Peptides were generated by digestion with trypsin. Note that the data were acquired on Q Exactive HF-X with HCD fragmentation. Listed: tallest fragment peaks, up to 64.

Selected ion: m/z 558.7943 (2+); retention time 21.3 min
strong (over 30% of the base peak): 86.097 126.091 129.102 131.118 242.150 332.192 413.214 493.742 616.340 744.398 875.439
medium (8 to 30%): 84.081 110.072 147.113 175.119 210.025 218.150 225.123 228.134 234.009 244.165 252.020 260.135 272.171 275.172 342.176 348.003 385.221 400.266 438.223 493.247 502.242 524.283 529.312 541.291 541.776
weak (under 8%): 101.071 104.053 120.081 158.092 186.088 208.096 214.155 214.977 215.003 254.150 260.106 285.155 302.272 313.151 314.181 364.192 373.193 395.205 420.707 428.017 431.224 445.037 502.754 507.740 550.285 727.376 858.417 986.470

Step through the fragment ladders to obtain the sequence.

The precursor ion (m/z 558.7943, charge 2+) has a neutral mass of 1115.574 Da.

y series | from C-terminus | start H2O + H+ (19.018):
y1 175.119: +156.101 = R
y2 272.171: +97.052 = P
y3 400.266: +128.095 = K
y4 529.312: +129.046 = E
y5 616.340: +87.028 = S
y6 744.398: +128.058 = Q
y7 875.439: +131.041 = M
Subtract the last y ion from the whole peptide (MH+): 241.14 = a gap that may be L/I + Q (this step gives no order)

b ions in order from the N-terminus, measured from a proton (1.007):
b2 242.150: +241.143 = a gap that may be L/I + Q (this step gives no order)
b3 373.193: +131.043 = M

Combined: <gap 241.143>MQSEKPR. These steps give only the mass of each gap.

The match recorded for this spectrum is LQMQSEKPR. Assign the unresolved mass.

241.143: LQ, 241.143 by calculation
Calculated mass 1115.576 Da; observed 1115.574 Da.

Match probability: 99%
Peaks accounted for:
175.119	y1 +R
272.171	y2 +P
400.266	y3 +K
529.312	y4 +E
616.340	y5 +S
744.398	y6 +Q
875.439	y7 +M
438.223	y7 2+
242.150	b2 +LQ
373.193	b3 +M
158.092	y1-NH3
727.376	y6-NH3
364.192	y6-NH3 2+
858.417	y7-NH3
986.470	y8-NH3
493.247	y8-H2O 2+
493.742	y8-NH3 2+
225.123	b2-NH3
214.155	a2
550.285	p-NH3 2+
260.106	int. QM
84.081	imm K-NH3
86.097	imm L/I
101.071	imm Q
104.053	imm M